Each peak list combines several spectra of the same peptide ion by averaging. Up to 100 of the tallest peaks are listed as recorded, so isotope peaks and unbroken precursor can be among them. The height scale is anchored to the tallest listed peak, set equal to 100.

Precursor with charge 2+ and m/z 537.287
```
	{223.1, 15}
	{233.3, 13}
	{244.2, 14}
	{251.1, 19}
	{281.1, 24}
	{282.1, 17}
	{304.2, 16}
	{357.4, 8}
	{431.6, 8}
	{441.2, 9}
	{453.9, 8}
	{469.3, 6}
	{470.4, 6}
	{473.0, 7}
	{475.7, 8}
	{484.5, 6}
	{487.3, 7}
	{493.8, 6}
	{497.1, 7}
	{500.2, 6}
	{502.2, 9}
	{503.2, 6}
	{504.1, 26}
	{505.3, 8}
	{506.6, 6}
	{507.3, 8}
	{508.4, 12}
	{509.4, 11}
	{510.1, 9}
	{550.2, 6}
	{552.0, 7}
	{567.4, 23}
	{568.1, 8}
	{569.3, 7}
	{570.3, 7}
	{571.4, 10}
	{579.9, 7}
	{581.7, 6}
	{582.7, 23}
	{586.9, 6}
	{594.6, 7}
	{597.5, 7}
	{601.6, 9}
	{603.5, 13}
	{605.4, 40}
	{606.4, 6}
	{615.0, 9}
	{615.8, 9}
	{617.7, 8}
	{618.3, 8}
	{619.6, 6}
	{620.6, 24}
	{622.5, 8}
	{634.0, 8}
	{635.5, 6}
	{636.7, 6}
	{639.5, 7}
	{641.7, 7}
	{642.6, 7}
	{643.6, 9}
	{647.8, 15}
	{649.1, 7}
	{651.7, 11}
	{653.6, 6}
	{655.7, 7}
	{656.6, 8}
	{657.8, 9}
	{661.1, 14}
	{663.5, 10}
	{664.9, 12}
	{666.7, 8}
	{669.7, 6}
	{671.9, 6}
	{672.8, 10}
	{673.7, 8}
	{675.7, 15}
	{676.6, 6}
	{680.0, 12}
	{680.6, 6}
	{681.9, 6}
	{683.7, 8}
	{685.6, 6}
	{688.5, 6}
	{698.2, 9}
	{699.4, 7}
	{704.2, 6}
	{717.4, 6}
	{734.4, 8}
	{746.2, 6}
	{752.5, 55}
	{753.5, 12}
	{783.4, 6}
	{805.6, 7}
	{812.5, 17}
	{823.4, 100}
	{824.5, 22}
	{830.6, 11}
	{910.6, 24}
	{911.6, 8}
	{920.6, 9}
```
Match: YSAFTFLPK
Reliability: high, 99%
PTMs: none
Elemental formula: C54H76N10O13
Theoretical neutral mass: 1072.5593 Da
Bonds covered: 7 of 8
Residues whose order the peaks leave open: P8-K9
Ions assigned:
244.2 y2
357.4 y3
605.4 y5
752.5 y6
823.4 y7
910.6 y8
251.1 b2
469.3 b4
570.3 b5
717.4 b6
487.3 y4-17
304.2 b3-18
812.5 b7-18
223.1 a2
606.4 y5 isotope
753.5 y6 isotope
824.5 y7 isotope
911.6 y8 isotope

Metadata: Source species: Schizosaccharomyces pombe. The technique used to fragment the peptides was CID. Low-resolution MS/MS; allow 0.5 m/z on fragment masses.